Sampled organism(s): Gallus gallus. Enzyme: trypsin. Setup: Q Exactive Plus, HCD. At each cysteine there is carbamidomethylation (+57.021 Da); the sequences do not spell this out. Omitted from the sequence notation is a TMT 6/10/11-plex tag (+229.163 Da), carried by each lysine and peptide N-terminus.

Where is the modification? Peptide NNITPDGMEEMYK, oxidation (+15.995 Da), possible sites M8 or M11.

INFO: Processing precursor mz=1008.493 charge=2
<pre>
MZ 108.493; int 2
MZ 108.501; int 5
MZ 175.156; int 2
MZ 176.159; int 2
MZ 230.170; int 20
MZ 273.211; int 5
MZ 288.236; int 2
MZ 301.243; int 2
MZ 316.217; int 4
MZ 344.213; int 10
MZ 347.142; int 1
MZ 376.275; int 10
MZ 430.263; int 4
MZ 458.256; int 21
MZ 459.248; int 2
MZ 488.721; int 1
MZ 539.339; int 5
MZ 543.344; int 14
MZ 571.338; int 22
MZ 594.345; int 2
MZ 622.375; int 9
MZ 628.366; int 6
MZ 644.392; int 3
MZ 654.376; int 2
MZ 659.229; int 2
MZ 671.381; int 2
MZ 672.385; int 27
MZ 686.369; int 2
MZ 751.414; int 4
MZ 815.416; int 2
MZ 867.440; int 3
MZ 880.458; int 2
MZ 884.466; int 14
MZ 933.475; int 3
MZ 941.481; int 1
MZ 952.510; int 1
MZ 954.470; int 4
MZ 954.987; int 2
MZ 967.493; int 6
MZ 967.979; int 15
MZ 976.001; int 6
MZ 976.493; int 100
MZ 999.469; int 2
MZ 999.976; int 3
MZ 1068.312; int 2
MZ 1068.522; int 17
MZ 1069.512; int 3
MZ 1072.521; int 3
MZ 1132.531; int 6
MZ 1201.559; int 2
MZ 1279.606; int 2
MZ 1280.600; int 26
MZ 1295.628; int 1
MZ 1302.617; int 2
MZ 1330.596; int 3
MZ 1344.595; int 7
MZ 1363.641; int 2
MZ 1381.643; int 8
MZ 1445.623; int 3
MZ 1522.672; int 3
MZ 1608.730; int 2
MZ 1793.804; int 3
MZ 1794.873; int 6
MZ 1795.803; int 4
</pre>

The modification sits at M11, so the peptide is NNITPDGMEEM(+15.99)YK. Ion evidence (b8 at 1072.521, b9 at 1201.559 and b10 at 1330.596) fits M11, not M8.

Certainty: high
Interpreted peaks: 230.170 [intact tag], 316.217 [a1], 344.213 [b1], 376.275 [y1], 430.263 [a2], 458.256 [b2], 539.339 [y2], 543.344 [a3], 571.338 [b3], 622.375 [y3-CH4SO], 644.392 [a4], 654.376 [b4-H2O], 659.229 [PDGMEE internal], 672.385 [b4], 686.369 [y3], 751.414 [y4-CH4SO], 815.416 [y4], 867.440 [b6-NH3], 880.458 [y5-CH4SO], 884.466 [b6], 941.481 [b7], 976.493 [parent-CH4SO(2+)], 999.469 [parent-H2O(2+)], 999.976 [parent-NH3(2+)], 1068.522 [y7-CH4SO], 1072.521 [b8], 1132.531 [y7], 1201.559 [b9], 1280.600 [y9-CH4SO], 1302.617 [a10], 1330.596 [b10], 1344.595 [y9], 1381.643 [y10-CH4SO], 1445.623 [y10]